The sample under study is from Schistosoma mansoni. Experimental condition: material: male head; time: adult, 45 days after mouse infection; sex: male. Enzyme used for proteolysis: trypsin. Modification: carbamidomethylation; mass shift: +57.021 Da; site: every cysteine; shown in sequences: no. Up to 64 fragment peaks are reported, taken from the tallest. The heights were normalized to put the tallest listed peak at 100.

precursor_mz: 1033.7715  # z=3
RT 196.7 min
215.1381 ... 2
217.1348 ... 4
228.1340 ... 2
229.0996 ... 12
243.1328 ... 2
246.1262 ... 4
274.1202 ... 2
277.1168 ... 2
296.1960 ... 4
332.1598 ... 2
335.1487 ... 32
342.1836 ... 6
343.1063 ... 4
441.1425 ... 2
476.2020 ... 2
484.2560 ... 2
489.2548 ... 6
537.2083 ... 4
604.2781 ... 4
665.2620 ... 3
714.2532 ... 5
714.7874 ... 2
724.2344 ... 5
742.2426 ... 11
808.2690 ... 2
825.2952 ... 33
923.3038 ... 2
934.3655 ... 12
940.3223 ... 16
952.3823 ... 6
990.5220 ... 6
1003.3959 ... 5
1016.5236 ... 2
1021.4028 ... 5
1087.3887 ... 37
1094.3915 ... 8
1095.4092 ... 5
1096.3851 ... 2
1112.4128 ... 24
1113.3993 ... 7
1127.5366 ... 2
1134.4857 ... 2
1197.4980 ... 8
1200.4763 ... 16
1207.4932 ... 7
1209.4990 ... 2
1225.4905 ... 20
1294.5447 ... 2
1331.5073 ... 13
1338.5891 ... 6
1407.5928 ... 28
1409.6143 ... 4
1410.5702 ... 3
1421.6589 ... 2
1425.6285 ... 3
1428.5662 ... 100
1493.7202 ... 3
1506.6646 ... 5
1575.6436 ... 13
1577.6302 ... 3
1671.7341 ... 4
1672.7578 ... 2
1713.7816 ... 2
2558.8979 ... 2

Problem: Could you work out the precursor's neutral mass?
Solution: 3098.293 Da, found by subtracting 1.00728 from the m/z and multiplying the difference by 3.

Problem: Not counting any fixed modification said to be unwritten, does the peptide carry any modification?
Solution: No.

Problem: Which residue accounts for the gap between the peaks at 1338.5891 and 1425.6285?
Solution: The residue mass of serine (S) is 87.0320, which matches the gap of 87.0394.

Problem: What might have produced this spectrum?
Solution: EACEDHPLCIISVFPMLFDCQSDCR (0.99)

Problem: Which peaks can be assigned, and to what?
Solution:
335.15  y2
537.21  y4
665.26  y5
825.30  y6
940.32  y7
1087.39  y8
1200.48  y9
1331.51  y10
1428.57  y11
714.79  y11^2
1575.64  y12
742.24  b6
952.38  b8
1112.41  b9
1225.49  b10
1338.59  b11
1425.63  b12
1671.73  b14
808.27  y6-17
923.30  y7-17
1410.57  y11-18
343.11  b3-18
724.23  b6-18
934.37  b8-18
1094.39  b9-18
1207.49  b10-18
1407.59  b12-18
1506.66  b13-18
714.25  a6
1197.50  a10
229.10  int(PM)
246.13  int(LC-28)
274.12  int(LC)
342.18  int(PML)
484.26  int(PLCI)
489.25  int(FPML)
604.28  int(PMLFD)

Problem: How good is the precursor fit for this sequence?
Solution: The calculated m/z equals 1033.7761; accordingly, the error equals -4.4 ppm.

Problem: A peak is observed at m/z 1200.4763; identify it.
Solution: m/z 1200.4763 corresponds to y9, i.e. the last 9 residues (LFDCQSDCR), charge 1+.

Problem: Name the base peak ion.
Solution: At m/z 1428.5662: y11, corresponding to the last 11 residues (PMLFDCQSDCR), charge 1+.